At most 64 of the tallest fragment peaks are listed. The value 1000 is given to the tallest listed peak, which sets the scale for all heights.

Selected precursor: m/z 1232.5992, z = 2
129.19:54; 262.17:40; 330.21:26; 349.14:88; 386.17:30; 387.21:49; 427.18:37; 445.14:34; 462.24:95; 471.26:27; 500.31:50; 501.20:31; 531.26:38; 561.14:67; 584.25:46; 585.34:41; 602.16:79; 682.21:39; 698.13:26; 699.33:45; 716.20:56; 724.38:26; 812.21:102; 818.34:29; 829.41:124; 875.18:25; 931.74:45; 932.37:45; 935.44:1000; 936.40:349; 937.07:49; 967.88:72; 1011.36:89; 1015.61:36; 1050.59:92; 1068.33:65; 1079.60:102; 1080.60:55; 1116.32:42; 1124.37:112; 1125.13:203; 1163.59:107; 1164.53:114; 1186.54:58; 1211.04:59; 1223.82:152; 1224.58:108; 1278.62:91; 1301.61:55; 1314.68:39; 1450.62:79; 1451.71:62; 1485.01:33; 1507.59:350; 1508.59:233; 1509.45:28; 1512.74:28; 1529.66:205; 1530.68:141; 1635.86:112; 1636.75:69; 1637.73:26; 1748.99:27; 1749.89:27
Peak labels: {"262.17": "y2", "349.14": "y3", "462.24": "y4", "724.38": "y6", "935.44": "y8", "1050.59": "y9", "1163.59": "y10", "1278.62": "y11", "1450.62": "y13", "1507.59": "y14", "1635.86": "y15", "818.34": "y15++", "1748.99": "y16", "1011.36": "y19++", "1124.37": "y21++", "330.21": "b3", "531.26": "b5", "602.16": "b6", "716.20": "b7", "829.41": "b8", "1186.54": "b12", "1301.61": "b13", "1529.66": "b15", "445.14": "y4-NH3", "427.18": "b4-NH3", "584.25": "b6-H2O", "698.13": "b7-H2O", "699.33": "b7-NH3", "812.21": "b8-NH3", "1512.74": "b15-NH3", "1223.82": "precursor-H2O++", "936.40": "y8 iso1", "1451.71": "y13 iso1", "1508.59": "y14 iso1", "1530.68": "b15 iso1", "1636.75": "y15 iso1", "1749.89": "y16 iso1"}
Assignment: TDINSANLKGGDDLDPNYVLSSR
Estimated probability: 0.99
Could also be: none
Elemental formula: C103H166N30O40 | Mass error: -1.6 ppm | Intensity explained: 74% | Bond coverage: 17 of 22 | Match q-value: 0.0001 | Neutral mass: 2463.184 Da | Order taken from the database: T1-D2, G11-D12, P16-N17, Y18-V19, S22-R23

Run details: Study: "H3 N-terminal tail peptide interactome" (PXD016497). Material from Xenopus laevis was analysed. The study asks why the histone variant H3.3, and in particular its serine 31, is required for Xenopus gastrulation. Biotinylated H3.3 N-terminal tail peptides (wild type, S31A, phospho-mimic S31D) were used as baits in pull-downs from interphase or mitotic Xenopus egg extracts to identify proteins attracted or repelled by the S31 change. Proteins were subjected to digestion with trypsin. Run on Orbitrap Fusion, fragmented with HCD. Expect fragment mass errors of up to 0.5 m/z.